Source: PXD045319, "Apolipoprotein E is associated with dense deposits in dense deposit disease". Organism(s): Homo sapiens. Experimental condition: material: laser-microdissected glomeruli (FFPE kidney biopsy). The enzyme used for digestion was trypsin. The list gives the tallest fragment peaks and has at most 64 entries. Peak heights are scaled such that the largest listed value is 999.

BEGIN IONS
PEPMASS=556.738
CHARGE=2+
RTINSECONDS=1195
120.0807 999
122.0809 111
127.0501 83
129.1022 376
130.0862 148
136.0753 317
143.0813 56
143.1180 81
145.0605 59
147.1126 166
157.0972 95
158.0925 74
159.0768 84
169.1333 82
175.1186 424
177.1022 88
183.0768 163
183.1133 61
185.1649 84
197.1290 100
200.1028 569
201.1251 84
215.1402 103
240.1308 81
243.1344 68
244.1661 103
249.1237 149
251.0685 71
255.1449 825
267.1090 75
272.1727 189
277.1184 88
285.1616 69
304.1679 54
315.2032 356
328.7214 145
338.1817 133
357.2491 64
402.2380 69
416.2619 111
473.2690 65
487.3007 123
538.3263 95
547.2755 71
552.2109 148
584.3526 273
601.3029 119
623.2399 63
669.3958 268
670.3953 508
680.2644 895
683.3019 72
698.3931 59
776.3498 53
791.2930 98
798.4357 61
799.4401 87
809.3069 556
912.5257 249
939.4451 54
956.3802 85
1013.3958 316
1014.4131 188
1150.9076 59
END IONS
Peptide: unassigned
Observed mass: 1111.461 Da